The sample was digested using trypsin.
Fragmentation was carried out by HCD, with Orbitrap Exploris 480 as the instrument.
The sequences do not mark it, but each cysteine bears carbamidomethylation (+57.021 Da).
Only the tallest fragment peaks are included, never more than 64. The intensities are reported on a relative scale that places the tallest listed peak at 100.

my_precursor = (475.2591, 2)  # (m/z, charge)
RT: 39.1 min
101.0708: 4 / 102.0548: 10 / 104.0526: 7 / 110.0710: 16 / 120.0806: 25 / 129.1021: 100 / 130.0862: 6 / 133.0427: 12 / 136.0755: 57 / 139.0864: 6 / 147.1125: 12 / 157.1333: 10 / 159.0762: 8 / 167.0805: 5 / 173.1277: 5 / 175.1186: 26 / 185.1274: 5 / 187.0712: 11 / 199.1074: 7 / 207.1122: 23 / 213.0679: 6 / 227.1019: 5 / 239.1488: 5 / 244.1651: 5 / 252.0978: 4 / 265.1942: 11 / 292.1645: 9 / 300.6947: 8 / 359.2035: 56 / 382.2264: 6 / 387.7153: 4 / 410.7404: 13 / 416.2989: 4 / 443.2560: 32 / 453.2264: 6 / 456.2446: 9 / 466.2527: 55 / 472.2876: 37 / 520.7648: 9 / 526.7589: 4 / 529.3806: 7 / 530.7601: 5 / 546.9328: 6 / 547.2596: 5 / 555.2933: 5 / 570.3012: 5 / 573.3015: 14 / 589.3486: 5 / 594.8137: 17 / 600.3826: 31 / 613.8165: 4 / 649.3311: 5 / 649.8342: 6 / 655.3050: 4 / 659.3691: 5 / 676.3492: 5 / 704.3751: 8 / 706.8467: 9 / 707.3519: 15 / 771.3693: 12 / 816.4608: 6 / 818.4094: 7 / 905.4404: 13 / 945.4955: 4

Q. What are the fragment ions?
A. 175.1186 y1 +R, 359.2035 y3 +PS, 472.2876 y4 +L, 600.3826 y5 +K, 300.6947 y5^2+, 382.2264 y6^2+ +Y, 410.7404 y7^2+ +G, 187.0712 b2 +EG, 573.3015 b5-H2O, 102.0548 a1, 159.0762 a2, 466.2527 precursor-H2O^2+, 136.0755 imm(Y)

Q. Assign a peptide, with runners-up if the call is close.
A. EGYKLPSR (high)

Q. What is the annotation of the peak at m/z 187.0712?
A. The peak at m/z 187.0712 is b2: the first 2 residues (EG), charge 1+.

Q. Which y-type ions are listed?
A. y1, y3, y4, y5, y6 and y7.

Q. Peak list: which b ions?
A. b2.

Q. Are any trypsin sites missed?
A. After K4; 1 in total.